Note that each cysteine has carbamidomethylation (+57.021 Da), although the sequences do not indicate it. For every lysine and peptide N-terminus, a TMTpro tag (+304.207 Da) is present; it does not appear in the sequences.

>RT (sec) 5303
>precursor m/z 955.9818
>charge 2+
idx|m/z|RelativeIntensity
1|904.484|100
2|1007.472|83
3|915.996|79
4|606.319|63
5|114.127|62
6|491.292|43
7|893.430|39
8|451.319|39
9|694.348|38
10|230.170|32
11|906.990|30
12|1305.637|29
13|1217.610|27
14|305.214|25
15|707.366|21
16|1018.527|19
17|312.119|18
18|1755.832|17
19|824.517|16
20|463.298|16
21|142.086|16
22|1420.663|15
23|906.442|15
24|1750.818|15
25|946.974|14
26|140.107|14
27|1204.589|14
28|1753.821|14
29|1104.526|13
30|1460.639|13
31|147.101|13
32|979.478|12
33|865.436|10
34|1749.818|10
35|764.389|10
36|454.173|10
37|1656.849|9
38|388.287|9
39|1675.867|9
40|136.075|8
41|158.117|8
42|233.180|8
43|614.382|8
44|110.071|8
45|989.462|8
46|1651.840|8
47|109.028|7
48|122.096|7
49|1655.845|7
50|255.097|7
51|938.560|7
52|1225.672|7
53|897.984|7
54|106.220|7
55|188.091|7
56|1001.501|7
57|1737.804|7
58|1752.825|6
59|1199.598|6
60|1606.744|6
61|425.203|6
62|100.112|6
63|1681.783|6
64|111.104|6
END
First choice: WDTGENPIY(ph)K
Assignment confidence: confident
PTMs: phosphorylation on Y9
Matched intensity: 59%
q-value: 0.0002
Species: Homo sapiens
Neutral mass: 1909.949 Da
Residues the ladder does not order: none
Annotated peaks:
136.075  immonium Y
305.214  whole tag
451.319  y1
454.173  PIY(ph) internal
463.298  a1
491.292  b1
606.319  b2
694.348  y2
707.366  b3
764.389  b4
865.436  a5
893.430  b5
904.484  y4
906.990  precursor-H3PO4²⁺
946.974  precursor-H2O²⁺
979.478  a6
989.462  b6-H2O
1001.501  y5-NH3
1007.472  b6
1018.527  y5
1104.526  b7
1199.598  b8-H2O
1204.589  y7
1217.610  b8
1305.637  y8
1420.663  y9
1460.639  b9

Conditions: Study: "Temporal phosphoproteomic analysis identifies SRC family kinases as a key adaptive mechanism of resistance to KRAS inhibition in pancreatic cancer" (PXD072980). Taxonomy: Homo sapiens. Tryptic peptides TMT-labelled and pooled; phosphotyrosine immunoprecipitation (4G10, PT66) then Fe-NTA cleanup; C18 capillary nanoLC, DDA on Orbitrap Exploris 480; crude total peptides run on Q Exactive Plus for channel normalisation. Recorded for this sample: strain: Panc 04.03; material: pancreatic cancer cells. Enzymatic digestion was performed using trypsin. How were the spectra acquired? On Orbitrap Exploris 480, using HCD.